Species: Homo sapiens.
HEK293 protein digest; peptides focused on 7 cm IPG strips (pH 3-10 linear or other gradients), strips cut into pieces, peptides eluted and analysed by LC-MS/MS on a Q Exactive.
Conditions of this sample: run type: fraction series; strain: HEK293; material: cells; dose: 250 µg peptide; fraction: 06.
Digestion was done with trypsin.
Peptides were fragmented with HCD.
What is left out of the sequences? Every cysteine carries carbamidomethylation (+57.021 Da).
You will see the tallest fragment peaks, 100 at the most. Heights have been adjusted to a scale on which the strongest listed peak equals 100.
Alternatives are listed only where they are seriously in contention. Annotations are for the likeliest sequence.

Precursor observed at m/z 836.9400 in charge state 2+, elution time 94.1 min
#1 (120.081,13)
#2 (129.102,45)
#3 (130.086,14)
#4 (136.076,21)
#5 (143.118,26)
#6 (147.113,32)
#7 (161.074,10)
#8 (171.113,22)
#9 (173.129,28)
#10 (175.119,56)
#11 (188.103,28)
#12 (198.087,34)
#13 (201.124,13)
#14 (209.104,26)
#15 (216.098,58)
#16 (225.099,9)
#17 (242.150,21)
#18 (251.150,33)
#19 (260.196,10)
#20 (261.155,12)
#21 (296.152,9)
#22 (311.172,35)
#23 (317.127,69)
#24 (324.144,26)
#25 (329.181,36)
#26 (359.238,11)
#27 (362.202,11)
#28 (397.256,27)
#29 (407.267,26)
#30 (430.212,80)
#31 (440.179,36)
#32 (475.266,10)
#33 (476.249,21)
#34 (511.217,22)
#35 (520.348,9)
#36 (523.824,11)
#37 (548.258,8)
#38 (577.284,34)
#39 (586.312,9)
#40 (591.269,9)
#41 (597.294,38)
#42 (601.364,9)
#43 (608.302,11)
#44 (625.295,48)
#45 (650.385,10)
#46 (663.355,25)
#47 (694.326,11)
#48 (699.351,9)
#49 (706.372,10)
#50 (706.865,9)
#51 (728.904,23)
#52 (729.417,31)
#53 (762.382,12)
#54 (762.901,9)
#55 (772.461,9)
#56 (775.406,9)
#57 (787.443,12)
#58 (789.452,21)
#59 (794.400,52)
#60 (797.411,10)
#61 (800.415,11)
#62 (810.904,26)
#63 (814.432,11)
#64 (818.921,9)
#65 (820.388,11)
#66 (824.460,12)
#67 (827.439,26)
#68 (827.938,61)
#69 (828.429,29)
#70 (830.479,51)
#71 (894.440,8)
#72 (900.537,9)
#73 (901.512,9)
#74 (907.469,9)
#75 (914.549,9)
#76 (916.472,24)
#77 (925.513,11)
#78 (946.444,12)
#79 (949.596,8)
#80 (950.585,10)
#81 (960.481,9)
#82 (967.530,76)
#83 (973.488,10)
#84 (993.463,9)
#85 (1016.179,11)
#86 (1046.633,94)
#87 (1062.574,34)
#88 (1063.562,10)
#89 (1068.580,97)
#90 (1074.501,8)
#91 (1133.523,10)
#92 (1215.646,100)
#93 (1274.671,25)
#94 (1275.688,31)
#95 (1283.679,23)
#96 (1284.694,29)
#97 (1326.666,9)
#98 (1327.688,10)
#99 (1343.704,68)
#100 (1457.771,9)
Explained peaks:
mz,ion
175.119,y1
359.238,y3
601.364,y5
729.417,y6
830.479,y7
967.530,y8
1068.580,y9
1215.646,y10
1343.704,y11
728.904,y12^2
216.098,b2
329.181,b3
475.266,y8-H2O^2
1326.666,y11-NH3
663.355,y11-H2O^2
198.087,b2-H2O
311.172,b3-H2O
188.103,a2
827.439,p-H2O^2
827.938,p-NH3^2
120.081,immonium F
Matches:
- NTIQFTHTQIEAIR isolated at M+1 (90%)
Monoisotopic mass: 1670.8740 Da; Explained intensity: 36%; Bonds covered: 10 of 13; Taxon: Homo sapiens; Measured neutral mass: 1671.865 Da (M+1 peak)